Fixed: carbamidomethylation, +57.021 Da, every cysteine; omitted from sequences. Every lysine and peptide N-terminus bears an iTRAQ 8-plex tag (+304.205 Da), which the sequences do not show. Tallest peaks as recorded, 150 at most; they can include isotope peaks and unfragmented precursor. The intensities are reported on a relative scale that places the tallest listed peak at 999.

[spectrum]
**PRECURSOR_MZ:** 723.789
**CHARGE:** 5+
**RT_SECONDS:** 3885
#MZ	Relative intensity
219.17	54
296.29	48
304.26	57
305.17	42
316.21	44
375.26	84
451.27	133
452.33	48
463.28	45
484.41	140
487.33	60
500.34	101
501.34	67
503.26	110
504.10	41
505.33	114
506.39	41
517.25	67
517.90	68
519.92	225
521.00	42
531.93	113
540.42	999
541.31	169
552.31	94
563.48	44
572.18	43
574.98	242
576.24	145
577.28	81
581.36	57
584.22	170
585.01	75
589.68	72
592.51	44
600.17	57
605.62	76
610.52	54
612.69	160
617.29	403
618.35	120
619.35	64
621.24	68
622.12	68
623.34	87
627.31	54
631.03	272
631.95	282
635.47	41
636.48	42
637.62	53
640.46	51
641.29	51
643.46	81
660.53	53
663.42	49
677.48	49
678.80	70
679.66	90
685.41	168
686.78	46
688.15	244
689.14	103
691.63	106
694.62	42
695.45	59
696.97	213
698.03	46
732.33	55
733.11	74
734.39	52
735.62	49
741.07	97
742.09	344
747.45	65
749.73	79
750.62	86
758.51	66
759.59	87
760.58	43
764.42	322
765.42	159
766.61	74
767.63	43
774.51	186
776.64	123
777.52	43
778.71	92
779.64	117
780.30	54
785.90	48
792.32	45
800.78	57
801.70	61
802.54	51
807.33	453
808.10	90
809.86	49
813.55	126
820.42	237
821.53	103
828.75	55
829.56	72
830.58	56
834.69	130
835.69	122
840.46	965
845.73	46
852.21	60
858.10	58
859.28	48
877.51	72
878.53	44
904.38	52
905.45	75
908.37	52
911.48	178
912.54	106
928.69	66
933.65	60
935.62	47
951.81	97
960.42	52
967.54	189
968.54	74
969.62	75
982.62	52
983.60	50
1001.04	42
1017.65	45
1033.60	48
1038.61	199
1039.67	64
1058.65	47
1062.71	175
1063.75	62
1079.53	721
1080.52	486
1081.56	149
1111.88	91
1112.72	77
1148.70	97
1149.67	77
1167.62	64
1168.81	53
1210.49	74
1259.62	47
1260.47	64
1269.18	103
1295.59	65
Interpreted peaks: 304.26: y2 +ER, 375.26: y3 +A, 503.26: y4 +Q, 617.29: y5 +N, 764.42: y6 +F, 911.48: y7 +F, 1079.53: y9 +PA, 540.42: y9++, 742.09: y17+++, 505.33: b2 +SL, 820.42: b5 +AED, 967.54: b6 +F, 1038.61: b7 +A, 1167.62: b8 +E, 1295.59: b9 +Q, 1062.71: b14++, 487.33: b2-H2O, 696.97: y12++ or b10++, 504.10: y4 isotope, 506.39: b2 isotope, 618.35: y5 isotope, 765.42: y6 isotope, 821.53: b5 isotope, 912.54: y7 isotope, 968.54: b6 isotope, 1039.67: b7 isotope, 1080.52: y9 isotope
Putative IDs:
* SLAEDFAEQPIKDAVITVPAFFNQAER (confident)
Modified residues: only the fixed ones
Formula: C150[13C]14H256N40[15N]2O49
Monoisotopic mass: 3613.9242 Da
Matched intensity: 34%
Protein: Hypoxia up-regulated protein 1 (Hyou1, Q63617)
Residues: 159-185
Neutral mass: 3613.909 Da

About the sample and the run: The sample was taken from Rattus rattus. The sample: material: INS-1E insulinoma cells; strain: INS-1E. Proteolysis was carried out with trypsin. The instrument in this experiment was LTQ Orbitrap Velos; ions were fragmented by CID. The fragment scans are low resolution (about ±0.5 m/z).